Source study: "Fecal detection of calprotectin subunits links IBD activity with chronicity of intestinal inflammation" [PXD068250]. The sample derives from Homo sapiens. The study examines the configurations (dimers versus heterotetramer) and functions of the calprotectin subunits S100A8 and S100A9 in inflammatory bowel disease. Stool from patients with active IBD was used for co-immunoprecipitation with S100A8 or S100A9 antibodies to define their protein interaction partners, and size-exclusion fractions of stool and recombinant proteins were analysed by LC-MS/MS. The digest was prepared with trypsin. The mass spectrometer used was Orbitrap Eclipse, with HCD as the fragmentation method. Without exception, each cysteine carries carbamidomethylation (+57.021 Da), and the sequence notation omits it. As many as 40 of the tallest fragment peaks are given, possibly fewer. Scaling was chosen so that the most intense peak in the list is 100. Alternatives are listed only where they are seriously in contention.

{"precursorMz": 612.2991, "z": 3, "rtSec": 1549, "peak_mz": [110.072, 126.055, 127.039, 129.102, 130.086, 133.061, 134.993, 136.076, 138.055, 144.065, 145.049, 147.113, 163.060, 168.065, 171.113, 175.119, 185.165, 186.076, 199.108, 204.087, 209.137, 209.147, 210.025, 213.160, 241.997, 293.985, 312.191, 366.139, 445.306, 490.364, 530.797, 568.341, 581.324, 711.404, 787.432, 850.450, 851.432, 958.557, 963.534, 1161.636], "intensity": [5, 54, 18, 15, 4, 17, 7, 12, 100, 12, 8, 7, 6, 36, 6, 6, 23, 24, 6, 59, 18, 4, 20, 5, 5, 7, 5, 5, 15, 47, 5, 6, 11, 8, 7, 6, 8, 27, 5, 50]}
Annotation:
147.11,y1+ +K
199.11,b2+ +TP
312.19,b3+ +L
711.40,b7+
129.10,y1-H2O+
130.09,y1-NH3+
171.11,a2+
138.06,HexNAc fragment oxonium
144.07,HexNAc fragment oxonium
168.07,HexNAc-2H2O oxonium
186.08,HexNAc-H2O oxonium
204.09,HexNAc oxonium
366.14,HexHexNAc oxonium
581.32,Y1++
958.56,Y0+
1161.64,Y1+
Candidates, best first:
1. TPLTAN[Glycan:HexNAc2Hex2Fuc1]ITK (90%)
Precursor error: +2.0 ppm
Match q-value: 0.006
Observed mass: 1833.875 Da
Residues whose order the peaks leave open: T1-P2, T4-I7